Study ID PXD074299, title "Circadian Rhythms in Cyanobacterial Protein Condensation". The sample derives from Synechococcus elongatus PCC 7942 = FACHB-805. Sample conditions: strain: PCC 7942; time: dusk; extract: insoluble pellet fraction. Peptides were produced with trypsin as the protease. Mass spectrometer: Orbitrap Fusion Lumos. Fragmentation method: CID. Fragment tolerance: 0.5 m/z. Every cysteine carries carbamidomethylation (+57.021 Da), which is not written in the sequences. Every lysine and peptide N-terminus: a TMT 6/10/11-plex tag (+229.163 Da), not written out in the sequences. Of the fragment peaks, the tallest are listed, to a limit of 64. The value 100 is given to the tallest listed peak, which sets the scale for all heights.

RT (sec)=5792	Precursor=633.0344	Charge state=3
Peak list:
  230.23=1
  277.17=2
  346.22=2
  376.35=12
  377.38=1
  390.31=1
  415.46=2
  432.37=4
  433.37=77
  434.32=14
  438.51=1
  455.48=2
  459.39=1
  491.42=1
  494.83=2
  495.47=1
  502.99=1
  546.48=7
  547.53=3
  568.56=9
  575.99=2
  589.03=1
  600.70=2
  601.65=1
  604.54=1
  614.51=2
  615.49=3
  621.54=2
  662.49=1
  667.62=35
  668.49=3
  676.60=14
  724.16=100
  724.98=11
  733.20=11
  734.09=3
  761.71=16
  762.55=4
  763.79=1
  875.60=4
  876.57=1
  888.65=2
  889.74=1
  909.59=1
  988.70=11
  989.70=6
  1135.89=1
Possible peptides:
1. YLQQLIM[Oxidation]ESLGK (confident)
PTMs: oxidation on M7; Calculated mass: 1896.0796 Da; Precursor error: +0.9 ppm; Taxon: Synechococcus elongatus; Neutral mass: 1896.081 Da
Fragment ions: 376.35 (y1 +K), 433.37 (y2 +G), 546.48 (y3 +L), 909.59 (y6 +M[Oxidation]ES), 875.60 (b5), 988.70 (b6 +I), 494.83 (b6++), 676.60 (b9++ +M[Oxidation]ES), 733.20 (b10++ +L), 761.71 (b11++ +G), 615.49 (y4-H2O), 667.62 (b9-H2O++), 724.16 (b10-H2O++), 568.56 (y8++ or b7++), 377.38 (y1 13C), 434.32 (y2 13C), 547.53 (y3 13C), 876.57 (b5 13C), 989.70 (b6 13C)